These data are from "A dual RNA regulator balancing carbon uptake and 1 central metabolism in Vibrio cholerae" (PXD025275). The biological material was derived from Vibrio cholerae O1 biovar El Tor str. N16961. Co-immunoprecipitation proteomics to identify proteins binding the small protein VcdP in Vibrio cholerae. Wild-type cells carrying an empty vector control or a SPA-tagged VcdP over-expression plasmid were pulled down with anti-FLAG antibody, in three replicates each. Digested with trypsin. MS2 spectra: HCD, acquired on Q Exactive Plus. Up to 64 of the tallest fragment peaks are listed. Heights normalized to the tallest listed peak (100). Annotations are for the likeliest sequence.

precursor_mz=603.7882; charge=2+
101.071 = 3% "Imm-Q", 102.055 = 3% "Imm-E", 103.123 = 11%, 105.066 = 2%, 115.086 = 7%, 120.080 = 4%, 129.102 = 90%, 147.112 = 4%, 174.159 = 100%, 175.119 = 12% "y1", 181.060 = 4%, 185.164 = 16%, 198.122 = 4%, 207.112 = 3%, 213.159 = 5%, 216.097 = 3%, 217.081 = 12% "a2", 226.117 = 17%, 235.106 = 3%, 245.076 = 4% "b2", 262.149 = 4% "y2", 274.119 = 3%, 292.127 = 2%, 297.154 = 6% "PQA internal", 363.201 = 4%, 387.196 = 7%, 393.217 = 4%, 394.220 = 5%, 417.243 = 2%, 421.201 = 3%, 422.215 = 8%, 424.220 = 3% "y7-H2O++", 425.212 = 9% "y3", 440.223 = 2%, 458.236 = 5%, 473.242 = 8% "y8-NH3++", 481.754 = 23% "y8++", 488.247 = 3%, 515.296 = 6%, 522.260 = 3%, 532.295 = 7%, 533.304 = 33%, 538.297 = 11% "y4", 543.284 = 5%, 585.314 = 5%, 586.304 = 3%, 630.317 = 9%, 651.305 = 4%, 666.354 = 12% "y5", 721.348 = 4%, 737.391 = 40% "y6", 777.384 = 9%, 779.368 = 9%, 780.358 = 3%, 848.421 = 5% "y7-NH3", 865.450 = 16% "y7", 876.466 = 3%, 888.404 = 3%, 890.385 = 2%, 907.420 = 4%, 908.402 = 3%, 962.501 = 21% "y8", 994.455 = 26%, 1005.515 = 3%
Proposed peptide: DEPQAQLYSR [99%]
Mods: none
Molecular formula: C51H79N15O19
Error: -4.8 ppm
Matched intensity: 29%
Bonds covered: 8 of 9
Source protein: Membrane protein insertase YidC (yidC, Q9KVY4)
Position in protein: 267-276
Protein's organism: Vibrio cholerae